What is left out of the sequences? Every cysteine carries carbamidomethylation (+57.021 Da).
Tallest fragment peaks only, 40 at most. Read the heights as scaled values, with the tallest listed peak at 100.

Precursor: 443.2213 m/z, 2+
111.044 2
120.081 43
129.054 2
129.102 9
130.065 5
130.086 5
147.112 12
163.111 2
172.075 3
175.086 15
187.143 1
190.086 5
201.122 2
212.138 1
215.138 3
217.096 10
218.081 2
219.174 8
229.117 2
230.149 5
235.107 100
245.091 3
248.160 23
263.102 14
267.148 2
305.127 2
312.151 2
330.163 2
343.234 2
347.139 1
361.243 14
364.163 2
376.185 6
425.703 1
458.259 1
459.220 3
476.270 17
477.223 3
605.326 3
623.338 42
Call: DFFDLTK - 99%
Mods: none | Monoisotopic mass: 884.4280 Da | Error: +0.1 ppm | Matched intensity: 81% | Residues whose order the peaks leave open: D1-F2
Fragment ions:
111.044 2 unassigned
120.081 43 imm F
129.054 2 unassigned
129.102 9 y1-18
130.065 5 unassigned
130.086 5 y1-17
147.112 12 y1
163.111 2 unassigned
172.075 3 unassigned
175.086 15 unassigned
187.143 1 internal-LT-28
190.086 5 unassigned
201.122 2 internal-DL-28
212.138 1 unassigned
215.138 3 internal-LT
217.096 10 unassigned
218.081 2 unassigned
219.174 8 unassigned
229.117 2 internal-DL
230.149 5 y2-18
235.107 100 a2
245.091 3 b2-18
248.160 23 y2
263.102 14 b2
267.148 2 unassigned
305.127 2 unassigned
312.151 2 unassigned
330.163 2 internal-DLT
343.234 2 y3-18
347.139 1 unassigned
361.243 14 y3
364.163 2 unassigned
376.185 6 internal-FDL
425.703 1 unassigned
458.259 1 y4-18
459.220 3 unassigned
476.270 17 y4
477.223 3 unassigned
605.326 3 y5-18
623.338 42 y5

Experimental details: The study covers Dictyostelium discoideum and Salmonella enterica subsp. enterica serovar Typhimurium str. 14028S. Recorded for this sample: fraction: gel slice 6. Enzyme: trypsin. Acquisition: HCD on Q Exactive.